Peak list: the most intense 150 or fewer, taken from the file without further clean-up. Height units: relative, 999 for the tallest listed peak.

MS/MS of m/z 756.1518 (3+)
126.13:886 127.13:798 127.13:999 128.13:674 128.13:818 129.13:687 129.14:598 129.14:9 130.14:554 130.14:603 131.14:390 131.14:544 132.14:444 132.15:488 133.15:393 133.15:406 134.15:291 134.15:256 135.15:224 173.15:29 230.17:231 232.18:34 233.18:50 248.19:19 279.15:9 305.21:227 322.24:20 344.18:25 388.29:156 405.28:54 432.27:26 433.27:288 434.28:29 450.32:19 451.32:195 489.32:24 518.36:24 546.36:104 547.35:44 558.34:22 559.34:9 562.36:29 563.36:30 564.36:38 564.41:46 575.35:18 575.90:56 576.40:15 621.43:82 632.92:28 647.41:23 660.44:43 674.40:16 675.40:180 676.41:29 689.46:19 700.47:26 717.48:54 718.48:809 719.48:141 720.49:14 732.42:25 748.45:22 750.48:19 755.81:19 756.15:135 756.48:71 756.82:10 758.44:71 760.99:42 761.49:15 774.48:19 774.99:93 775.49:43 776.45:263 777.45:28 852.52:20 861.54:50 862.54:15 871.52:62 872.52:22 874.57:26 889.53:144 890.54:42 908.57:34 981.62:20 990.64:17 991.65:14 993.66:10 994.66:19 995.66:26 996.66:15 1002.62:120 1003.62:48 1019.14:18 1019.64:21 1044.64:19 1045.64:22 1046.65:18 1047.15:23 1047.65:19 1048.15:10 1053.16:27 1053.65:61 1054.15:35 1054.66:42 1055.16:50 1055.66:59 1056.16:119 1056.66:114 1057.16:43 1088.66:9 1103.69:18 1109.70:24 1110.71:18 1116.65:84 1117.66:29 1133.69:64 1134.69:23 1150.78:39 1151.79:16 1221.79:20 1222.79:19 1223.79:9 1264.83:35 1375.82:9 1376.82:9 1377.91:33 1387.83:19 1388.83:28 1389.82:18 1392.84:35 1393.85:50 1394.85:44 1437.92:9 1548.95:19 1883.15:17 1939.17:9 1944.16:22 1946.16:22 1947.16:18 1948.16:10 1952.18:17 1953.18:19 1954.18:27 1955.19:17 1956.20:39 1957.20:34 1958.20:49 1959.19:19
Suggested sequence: (+304.21)-QLETILNK(+304.21)PGLK(+304.21)
Assignment confidence: 99%
Error: +4.1 ppm
Explained intensity: 85%
Neutral mass: 2265.434 Da
Fragment annotation:
| m/z | ion |
|---|---|
| 451.32 | y1 |
| 564.41 | y2 |
| 621.43 | y3 |
| 718.48 | y4 |
| 1150.78 | y5 |
| 575.90 | y5++ |
| 1264.83 | y6 |
| 632.92 | y6++ |
| 1377.91 | y7 |
| 689.46 | y7++ |
| 433.27 | b1 |
| 546.36 | b2 |
| 675.40 | b3 |
| 776.45 | b4 |
| 889.53 | b5 |
| 1002.62 | b6 |
| 1116.65 | b7 |
| 1548.95 | b8 |
| 774.99 | b8++ |
| 908.57 | b11++ |
| 700.47 | y4-H2O |
| 852.52 | y10-NH3++ |
| 758.44 | b4-H2O |
| 871.52 | b5-H2O |
| 405.28 | a1 |
| 518.36 | a2 |
| 647.41 | a3 |
| 748.45 | a4 |
| 861.54 | a5 |
| 1088.66 | a7 |
| 750.48 | prec-NH3+++ |
| 756.15 | prec+++ |
| 344.18 | internal LET |
| 547.35 | internal NK(+304.21) |
| 660.44 | internal LNK(+304.21) |
| 305.21 | intact tag |
| 126.13 | tag reporter |
| 127.13 | tag reporter |
| 127.13 | tag reporter |
| 128.13 | tag reporter |
| 128.13 | tag reporter |
| 129.13 | tag reporter |
| 129.14 | tag reporter |
| 129.14 | tag reporter |
| 130.14 | tag reporter |
| 130.14 | tag reporter |
| 131.14 | tag reporter |
| 131.14 | tag reporter |
| 132.14 | tag reporter |
| 132.15 | tag reporter |
| 133.15 | tag reporter |
| 133.15 | tag reporter |
| 134.15 | tag reporter |
| 134.15 | tag reporter |
| 135.15 | tag reporter |
| 434.28 | b1 iso1 |
| 576.40 | y5++ iso1 |
| 676.41 | b3 iso1 |
| 719.48 | y4 iso1 |
| 720.49 | y4 iso2 |
| 756.48 | prec+++ iso1 |
| 756.82 | prec+++ iso2 |
| 775.49 | b8++ iso1 |
| 777.45 | b4 iso1 |
| 862.54 | a5 iso1 |
| 872.52 | b5-H2O iso1 |
| 890.54 | b5 iso1 |
| 1003.62 | b6 iso1 |
| 1117.66 | b7 iso1 |
| 1151.79 | y5 iso1 |

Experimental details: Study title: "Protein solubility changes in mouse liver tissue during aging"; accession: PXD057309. Sample organism: Mus musculus. Sample details: run type: fraction series; material: liver; fraction: 15. Protein digestion was performed with trypsin. Acquisition: HCD on Orbitrap Exploris 480.